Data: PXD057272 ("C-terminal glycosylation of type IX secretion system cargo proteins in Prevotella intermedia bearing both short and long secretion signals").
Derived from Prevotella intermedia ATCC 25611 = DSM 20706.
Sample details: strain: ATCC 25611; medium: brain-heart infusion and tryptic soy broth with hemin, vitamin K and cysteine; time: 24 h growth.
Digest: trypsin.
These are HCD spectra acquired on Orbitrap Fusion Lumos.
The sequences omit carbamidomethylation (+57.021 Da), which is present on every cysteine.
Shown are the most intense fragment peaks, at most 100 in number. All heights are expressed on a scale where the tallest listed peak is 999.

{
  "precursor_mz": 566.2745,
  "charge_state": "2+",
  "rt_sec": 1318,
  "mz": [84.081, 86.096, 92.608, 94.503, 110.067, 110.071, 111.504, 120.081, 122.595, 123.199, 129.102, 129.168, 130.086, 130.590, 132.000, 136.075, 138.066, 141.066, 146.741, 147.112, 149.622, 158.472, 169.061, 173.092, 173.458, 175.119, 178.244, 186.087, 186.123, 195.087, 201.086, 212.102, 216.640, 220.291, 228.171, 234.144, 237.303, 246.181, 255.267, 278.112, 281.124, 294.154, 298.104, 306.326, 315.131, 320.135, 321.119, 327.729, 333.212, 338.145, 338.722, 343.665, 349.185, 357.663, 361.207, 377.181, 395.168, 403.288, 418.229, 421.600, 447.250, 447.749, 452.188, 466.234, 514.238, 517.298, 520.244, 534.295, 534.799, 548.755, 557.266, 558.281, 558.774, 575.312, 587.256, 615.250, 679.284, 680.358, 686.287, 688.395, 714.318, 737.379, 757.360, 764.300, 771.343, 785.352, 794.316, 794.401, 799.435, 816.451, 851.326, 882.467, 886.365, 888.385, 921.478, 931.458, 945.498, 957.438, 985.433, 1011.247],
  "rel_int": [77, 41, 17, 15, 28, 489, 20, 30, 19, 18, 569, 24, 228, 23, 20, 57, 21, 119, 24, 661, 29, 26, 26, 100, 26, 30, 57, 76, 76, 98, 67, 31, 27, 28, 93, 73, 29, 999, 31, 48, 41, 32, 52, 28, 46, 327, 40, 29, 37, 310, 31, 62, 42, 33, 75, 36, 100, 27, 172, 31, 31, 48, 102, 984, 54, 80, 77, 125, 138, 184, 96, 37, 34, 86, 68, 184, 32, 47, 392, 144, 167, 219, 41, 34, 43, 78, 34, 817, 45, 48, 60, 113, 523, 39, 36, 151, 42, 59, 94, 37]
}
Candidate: GE(me)HGGYVGDVK
Assignment confidence: very likely, 90%
Molecular formula: C49H74N14O17
Mass error: -1.1 ppm
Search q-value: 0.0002
Stretches of unproven order: G1-E2
Identified fragments: 84.081: imm K-NH3, 110.071: imm H, 129.102: y1-H2O, 130.086: y1-NH3, 136.075: imm Y, 147.112: y1, 173.092: a2, 195.087: int(HG), 201.086: b2, 228.171: y2-H2O, 246.181: y2, 278.112: int(GGY), 281.124: int(E(me)H), 320.135: b3-H2O, 338.145: b3, 357.663: b7 2+, 361.207: y3, 377.181: int(GGYV), 395.168: b4, 418.229: y4, 452.188: b5, 466.234: y9 2+, 517.298: y5, 557.266: precursor-H2O 2+, 587.256: a6, 615.250: b6, 680.358: y6, 714.318: b7, 737.379: y7, 771.343: b8, 794.401: y8, 886.365: b9, 931.458: y9, 957.438: a10, 985.433: b10